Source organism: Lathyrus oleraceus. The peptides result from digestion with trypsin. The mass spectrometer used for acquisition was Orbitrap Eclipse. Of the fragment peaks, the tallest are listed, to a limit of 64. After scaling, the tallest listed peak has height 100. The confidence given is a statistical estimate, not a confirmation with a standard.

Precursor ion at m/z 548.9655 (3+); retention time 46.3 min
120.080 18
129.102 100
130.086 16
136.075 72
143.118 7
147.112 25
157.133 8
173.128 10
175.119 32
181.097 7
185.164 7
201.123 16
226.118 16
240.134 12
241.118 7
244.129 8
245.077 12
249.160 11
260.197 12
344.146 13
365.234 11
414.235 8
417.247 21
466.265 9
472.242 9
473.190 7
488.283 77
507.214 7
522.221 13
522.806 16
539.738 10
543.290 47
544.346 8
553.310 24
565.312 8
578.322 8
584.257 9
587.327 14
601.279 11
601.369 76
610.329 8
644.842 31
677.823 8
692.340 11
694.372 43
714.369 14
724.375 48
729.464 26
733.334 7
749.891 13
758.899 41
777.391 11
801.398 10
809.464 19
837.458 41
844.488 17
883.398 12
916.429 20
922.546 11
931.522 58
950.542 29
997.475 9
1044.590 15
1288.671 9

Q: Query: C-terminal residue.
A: That is arginine (R).

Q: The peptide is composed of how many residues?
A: 14 residues long.

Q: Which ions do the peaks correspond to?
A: y1 = 175.12 | y3 = 417.25 | y4 = 488.28 | y5 = 601.37 | y6 = 729.46 | y6^2+ = 365.23 | y7 = 844.49 | y8 = 931.52 | y8^2+ = 466.27 | y9^2+ = 522.81 | y10^2+ = 587.33 | y11 = 1288.67 | y11^2+ = 644.84 | y12^2+ = 694.37 | y13^2+ = 758.90 | b4 = 472.24 | b5 = 601.28 | b6 = 714.37 | b7 = 801.40 | b8 = 916.43 | y7-17^2+ = 414.24 | y10-18^2+ = 578.32 | y13-18^2+ = 749.89 | b2-18 = 240.13 | b2-17 = 241.12 | b5-17 = 584.26 | p-17^3+ = 543.29 | internal-IS-28 = 173.13 | internal-IS = 201.12 | internal-DK = 244.13 | internal-DE = 245.08 | internal-EVD = 344.15 | internal-EVDE = 473.19

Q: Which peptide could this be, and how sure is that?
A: KEVDEISDKLALER 0.99

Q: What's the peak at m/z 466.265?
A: That's y8^2+ at m/z 466.265, in other words the last 8 residues (SDKLALER), charge 2+.

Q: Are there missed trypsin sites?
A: 2 skipped, after K1 and K9.

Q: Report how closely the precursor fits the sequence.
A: With a calculated m/z of 548.9649, the error comes to +1.0 ppm.

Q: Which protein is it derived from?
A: SLH domain-containing protein (KIW84_022914, A0A9D4YFH8, Pisum sativum), residues 442 to 455.